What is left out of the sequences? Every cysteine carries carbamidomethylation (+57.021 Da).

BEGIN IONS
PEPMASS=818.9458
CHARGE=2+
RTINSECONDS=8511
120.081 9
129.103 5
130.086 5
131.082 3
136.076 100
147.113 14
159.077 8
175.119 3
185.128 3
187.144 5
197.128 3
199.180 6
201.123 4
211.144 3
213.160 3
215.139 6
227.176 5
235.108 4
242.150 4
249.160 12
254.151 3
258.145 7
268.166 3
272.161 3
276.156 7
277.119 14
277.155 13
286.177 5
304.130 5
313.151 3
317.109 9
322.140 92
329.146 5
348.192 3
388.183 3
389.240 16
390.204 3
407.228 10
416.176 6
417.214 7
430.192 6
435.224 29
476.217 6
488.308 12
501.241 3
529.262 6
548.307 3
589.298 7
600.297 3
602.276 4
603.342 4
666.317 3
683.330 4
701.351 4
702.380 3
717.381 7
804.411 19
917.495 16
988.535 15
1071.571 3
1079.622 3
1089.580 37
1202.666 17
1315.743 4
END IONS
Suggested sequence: SAYLITALSNDVLEK
Estimated confidence: firm, 99%
Theoretical neutral mass: 1635.8720 Da | Precursor error: +3.1 ppm | Explained intensity: 86% | Bonds covered: 12 of 14 | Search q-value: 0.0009 | Protein match: IgGFc_binding domain-containing protein (dod-19, O61874) | Location: 92-106 | Observed mass: 1635.877 Da | Residues the ladder does not order: S1-A2, N10-D11
Ion assignments: 129.103 (y(1)-H2O), 130.086 (y(1)-NH3), 131.082 (a(2)), 136.076 (imm. Y), 147.113 (y(1)), 159.077 (b(2)), 185.128 (int AL), 187.144 (int IT-CO), 197.128 (int IT-H2O), 199.180 (int LI-CO), 201.123 (int LS), 213.160 (int VL), 215.139 (int IT), 227.176 (int LI), 235.108 (int AY), 249.160 (int YL-CO), 254.151 (int ALS-H2O), 258.145 (y(2)-H2O), 268.166 (int ITA-H2O), 272.161 (int ALS), 276.156 (y(2)), 277.155 (int YL), 286.177 (int ITA), 304.130 (b(3)-H2O), 317.109 (int SND), 322.140 (b(3)), 329.146 (int NDV), 348.192 (int AYL), 389.240 (y(3)), 407.228 (a(4)), 416.176 (int SNDV), 417.214 (b(4)-H2O), 430.192 (int LSND), 435.224 (b(4)), 488.308 (y(4)), 548.307 (b(5)), 702.380 (b(7)-H2O), 717.381 (y(6)), 804.411 (y(7)), 917.495 (y(8)), 988.535 (y(9)), 1071.571 (y(10)-H2O), 1089.580 (y(10)), 1202.666 (y(11)), 1315.743 (y(12))

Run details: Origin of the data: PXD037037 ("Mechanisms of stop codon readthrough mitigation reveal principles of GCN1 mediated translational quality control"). Organisms in this study: Caenorhabditis elegans and Homo sapiens. Digestion enzyme: trypsin. Note that the data were acquired on Q Exactive HF with HCD fragmentation.